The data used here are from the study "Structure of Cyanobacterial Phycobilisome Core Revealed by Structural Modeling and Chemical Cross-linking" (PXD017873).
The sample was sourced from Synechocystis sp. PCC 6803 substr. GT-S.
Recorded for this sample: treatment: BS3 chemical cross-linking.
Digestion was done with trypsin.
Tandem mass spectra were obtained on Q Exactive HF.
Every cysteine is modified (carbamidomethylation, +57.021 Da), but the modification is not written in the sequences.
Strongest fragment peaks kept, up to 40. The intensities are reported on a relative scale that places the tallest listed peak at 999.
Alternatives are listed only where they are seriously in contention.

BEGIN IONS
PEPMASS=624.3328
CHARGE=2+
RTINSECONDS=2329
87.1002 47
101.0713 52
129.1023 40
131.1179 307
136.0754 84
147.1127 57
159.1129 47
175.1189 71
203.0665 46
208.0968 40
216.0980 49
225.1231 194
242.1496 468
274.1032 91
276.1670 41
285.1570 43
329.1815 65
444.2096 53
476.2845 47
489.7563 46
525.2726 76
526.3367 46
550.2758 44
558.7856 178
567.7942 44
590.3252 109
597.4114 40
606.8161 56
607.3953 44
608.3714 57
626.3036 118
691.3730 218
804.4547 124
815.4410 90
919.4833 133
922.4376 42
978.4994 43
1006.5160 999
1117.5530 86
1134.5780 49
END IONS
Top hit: IQSDLTNSLTR [99%]
Modified residues: none | Calculated monoisotopic mass: 1246.6517 Da | Share of listed intensity explained: 67% | Cleavages seen: 9 of 10 | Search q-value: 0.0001 | Neutral mass: 1246.651 Da | Residues whose order the peaks leave open: S8-L9
Marked peaks:
175.1189  y1
276.1670  y2
476.2845  y4
590.3252  y5
691.3730  y6
804.4547  y7
919.4833  y8
1006.5160  y9
1134.5780  y10
567.7942  y10(2+)
242.1496  b2
329.1815  b3
444.2096  b4
1117.5530  y10-NH3
558.7856  y10-H2O(2+)
225.1231  b2-NH3
203.0665  internal-SD
216.0980  internal-QS
101.0713  immonium Q